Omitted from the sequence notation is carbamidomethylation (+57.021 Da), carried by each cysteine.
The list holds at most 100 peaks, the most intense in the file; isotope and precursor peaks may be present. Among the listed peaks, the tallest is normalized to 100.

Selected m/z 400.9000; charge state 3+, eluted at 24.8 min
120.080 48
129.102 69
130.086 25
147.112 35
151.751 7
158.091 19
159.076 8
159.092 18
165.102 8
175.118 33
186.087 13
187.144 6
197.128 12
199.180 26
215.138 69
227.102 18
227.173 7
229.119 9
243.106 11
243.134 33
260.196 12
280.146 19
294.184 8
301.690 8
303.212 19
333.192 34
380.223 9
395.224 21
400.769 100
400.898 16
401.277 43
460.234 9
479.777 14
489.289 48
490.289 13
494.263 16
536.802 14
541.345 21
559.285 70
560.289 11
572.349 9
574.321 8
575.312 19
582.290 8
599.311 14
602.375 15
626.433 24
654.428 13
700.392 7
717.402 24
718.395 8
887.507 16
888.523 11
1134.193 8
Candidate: KNAGIDIWKR 99%
Molecular formula: C54H89N17O14
Calculated mass: 1199.6775 Da
Bond coverage: 8 of 9
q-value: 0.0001
Order not fixed by the main ion series: G4-I5
Fragment assignments: 175.118 [y1], 303.212 [y2], 489.289 [y3], 602.375 [y4], 301.690 [y4 2+], 717.402 [y5], 887.507 [y7], 479.777 [y8 2+], 536.802 [y9 2+], 599.311 [b6], 158.091 [y1-NH3], 582.290 [b6-NH3], 395.224 [prec-NH3 3+], 400.898 [prec 3+], 243.106 [int NAG], 159.092 [immonium W], 490.289 [y3 iso1]

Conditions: Sample source (organism): Caenorhabditis elegans. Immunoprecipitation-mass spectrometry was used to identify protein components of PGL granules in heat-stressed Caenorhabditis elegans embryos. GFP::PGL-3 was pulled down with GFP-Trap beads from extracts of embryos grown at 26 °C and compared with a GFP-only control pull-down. The sample: material: embryos; treatment: heat stress (26 °C); extract: GFP-Trap immunoprecipitation. Protease: trypsin. Mass spectrometer Orbitrap Exploris 480, fragmentation HCD.